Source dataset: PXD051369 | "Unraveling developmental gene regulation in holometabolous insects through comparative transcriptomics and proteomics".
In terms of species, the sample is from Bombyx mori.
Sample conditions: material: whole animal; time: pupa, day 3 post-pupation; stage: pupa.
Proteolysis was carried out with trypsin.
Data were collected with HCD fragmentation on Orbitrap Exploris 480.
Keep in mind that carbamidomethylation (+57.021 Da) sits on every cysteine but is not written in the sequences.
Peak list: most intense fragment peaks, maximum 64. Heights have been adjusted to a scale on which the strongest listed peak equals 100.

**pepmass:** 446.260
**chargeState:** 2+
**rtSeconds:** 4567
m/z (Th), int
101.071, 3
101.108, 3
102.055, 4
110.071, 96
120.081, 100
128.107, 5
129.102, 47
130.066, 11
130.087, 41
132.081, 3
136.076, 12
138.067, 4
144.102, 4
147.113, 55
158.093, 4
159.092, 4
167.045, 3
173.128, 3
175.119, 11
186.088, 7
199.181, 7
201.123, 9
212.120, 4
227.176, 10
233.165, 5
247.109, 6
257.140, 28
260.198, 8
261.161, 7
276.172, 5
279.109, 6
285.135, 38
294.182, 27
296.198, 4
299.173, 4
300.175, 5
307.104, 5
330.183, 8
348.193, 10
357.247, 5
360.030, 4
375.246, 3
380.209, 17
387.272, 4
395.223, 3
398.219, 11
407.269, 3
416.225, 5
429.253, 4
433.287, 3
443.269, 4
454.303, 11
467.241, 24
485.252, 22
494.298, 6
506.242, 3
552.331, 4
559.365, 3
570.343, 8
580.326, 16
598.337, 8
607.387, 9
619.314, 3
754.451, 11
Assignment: HFLSIFK, secure, 99%
Calculated monoisotopic mass: 890.5014 Da; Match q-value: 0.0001; From protein: Gelsolin (A0A8R1WGR3); Location: 485-491; Taxon: Bombyx mori; Precursor neutral mass: 890.505 Da
Fragment assignments:
147.113	y1+
294.182	y2+
407.269	y3+
494.298	y4+
607.387	y5+
754.451	y6+
285.135	b2+
398.219	b3+
485.252	b4+
598.337	b5+
129.102	y1-H2O+
130.087	y1-NH3+
276.172	y2-H2O+
380.209	b3-H2O+
467.241	b4-H2O+
580.326	b5-H2O+
257.140	a2+
570.343	a5+
173.128	internal LS-CO
201.123	internal LS
233.165	internal FL-CO
261.161	internal FL
330.183	internal FLS-H2O
348.193	internal FLS
101.108	imm K
110.071	imm H
120.081	imm F